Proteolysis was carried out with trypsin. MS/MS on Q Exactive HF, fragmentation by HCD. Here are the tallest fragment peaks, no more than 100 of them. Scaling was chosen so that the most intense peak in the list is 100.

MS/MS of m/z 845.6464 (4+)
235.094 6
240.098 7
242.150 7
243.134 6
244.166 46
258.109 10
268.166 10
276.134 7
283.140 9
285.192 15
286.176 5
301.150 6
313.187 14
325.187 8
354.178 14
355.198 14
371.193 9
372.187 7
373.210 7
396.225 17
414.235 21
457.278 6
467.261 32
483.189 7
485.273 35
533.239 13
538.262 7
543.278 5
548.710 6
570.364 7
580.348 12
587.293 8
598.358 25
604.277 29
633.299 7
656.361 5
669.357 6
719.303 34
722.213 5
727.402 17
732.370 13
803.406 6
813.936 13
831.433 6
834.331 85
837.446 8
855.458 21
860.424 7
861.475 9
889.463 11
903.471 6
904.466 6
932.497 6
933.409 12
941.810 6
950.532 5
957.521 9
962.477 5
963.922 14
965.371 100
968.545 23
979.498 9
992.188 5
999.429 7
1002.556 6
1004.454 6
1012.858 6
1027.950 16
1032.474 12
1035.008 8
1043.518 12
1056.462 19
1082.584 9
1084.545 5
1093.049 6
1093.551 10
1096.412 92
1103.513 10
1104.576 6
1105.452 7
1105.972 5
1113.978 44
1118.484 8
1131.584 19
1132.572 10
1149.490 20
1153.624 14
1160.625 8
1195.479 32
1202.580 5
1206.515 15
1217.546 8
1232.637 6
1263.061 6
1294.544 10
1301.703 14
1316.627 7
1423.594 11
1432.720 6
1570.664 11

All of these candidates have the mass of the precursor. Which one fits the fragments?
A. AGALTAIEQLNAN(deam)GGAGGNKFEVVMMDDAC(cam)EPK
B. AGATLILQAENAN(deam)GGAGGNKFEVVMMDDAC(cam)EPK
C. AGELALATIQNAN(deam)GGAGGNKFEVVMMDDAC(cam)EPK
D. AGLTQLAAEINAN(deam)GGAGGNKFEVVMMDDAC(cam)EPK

(A)
Matching b and y ions: 33 for A, 29 for B, 30 for C and 30 for D.

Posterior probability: 0.99
Marked peaks:
  965.371 y8
  1096.412 y9
  834.331 y7
  244.166 y2
  1113.978 y21(2+)
  485.273 b6
  719.303 y6
  1195.479 y10
  467.261 b6-H2O
  604.277 y5
  598.358 b7
  968.545 b10
  414.235 b5
  855.458 b9
  1149.490 y22(2+)
  1056.462 y20(2+)
  396.225 b5-H2O
  727.402 b8
  1027.950 y19(2+)
  1206.515 y23(2+)
  285.192 a4
  1153.624 b12
  355.198 y3-H2O
  313.187 b4
  963.922 y17(2+)
  533.239 y4
  1043.518 b22(2+)
  580.348 b7-H2O
  1570.664 y13
  1423.594 y12
  1294.544 y11
  268.166 internal ALT-H2O
  258.109 internal EQ
  1103.513 y32(3+)
  1093.551 b23(2+)+i
  371.193 internal IEQ
  1082.584 b11
  837.446 b9-H2O
  1035.008 b22-NH3(2+)
  483.189 y8(2+)
  570.364 a7
  240.098 internal EQ-H2O
  242.150 internal QL
  373.210 y3
  1263.061 y24(2+)
  457.278 a6
  1093.049 b23(2+)
  548.710 y9(2+)
  243.134 internal IE
  950.532 b10-H2O
  1084.545 b23-NH3(2+)
  286.176 internal ALT